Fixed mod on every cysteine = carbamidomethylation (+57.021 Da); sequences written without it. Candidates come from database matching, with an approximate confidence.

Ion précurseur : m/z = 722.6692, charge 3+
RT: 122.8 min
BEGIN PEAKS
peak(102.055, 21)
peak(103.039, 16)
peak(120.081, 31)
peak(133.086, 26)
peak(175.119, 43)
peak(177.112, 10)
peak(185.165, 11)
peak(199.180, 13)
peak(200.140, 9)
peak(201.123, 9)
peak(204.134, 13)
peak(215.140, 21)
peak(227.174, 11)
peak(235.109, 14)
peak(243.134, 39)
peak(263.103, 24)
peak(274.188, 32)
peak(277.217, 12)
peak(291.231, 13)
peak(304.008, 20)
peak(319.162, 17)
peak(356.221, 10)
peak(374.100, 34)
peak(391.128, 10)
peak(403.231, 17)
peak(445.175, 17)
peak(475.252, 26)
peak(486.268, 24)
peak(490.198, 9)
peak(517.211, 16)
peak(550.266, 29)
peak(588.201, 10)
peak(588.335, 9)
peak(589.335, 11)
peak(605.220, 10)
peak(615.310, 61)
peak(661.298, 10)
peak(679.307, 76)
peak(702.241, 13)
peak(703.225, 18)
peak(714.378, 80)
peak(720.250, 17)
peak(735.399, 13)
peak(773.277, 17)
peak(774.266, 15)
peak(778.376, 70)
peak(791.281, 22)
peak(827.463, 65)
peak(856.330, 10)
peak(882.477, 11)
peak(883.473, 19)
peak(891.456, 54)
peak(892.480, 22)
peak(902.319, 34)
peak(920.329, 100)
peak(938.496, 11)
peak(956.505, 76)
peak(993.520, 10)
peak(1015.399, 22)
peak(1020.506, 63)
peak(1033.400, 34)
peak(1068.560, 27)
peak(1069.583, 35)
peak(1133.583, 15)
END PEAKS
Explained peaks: 175.12 = y1 | 274.19 = y2 | 403.23 = y3 | 550.27 = y4 | 679.31 = y5 | 778.38 = y6 | 891.46 = y7 | 1020.51 = y8 | 1133.58 = y9 | 391.13 = b3 | 490.20 = b4 | 605.22 = b5 | 720.25 = b6 | 791.28 = b7 | 920.33 = b8 | 1033.40 = b9 | 486.27 = y4-CH4SO | 615.31 = y5-CH4SO | 661.30 = y5-H2O | 714.38 = y6-CH4SO | 827.46 = y7-CH4SO | 956.51 = y8-CH4SO | 1069.58 = y9-CH4SO | 374.10 = b3-NH3 | 588.20 = b5-NH3 | 702.24 = b6-H2O | 703.23 = b6-NH3 | 773.28 = b7-H2O | 774.27 = b7-NH3 | 856.33 = b8-CH4SO | 902.32 = b8-H2O | 1015.40 = b9-H2O | 199.18 = internal LL-CO | 215.14 = internal EL-CO | 227.17 = internal LL | 243.13 = internal EL | 356.22 = internal ELL | 102.06 = immonium E
Likeliest peptide: QDM(+15.99)VDDAELLELVEM(+15.99)EVR
Match probability: 0.99
Explained intensity: 75% | Backbone bonds with an ion: 15 of 17 | From protein: Elongation factor Tu (tuf, A0AAI8QHM7) | Species: Helicobacter cinaedi | Order taken from the database: Q1-M3
Further peaks fit a co-eluting peptide: FDIGQFFLGVDGK, 2+, precursor 721.87. Ions: 204.13 = y2 | 263.10 = b2 | 319.16 = y3 | 475.25 = y5 | 588.34 = y6 | 735.40 = y7 | 882.48 = y8

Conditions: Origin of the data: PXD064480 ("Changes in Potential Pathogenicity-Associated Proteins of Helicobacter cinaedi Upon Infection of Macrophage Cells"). The sample was prepared from Helicobacter cinaedi CCUG 18818 = ATCC BAA-847. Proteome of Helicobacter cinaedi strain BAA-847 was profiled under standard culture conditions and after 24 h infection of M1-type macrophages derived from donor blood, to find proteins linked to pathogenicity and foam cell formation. The sample: strain: ATCC BAA-847. The proteins underwent trypsin digestion. Instrument used: Q Exactive HF.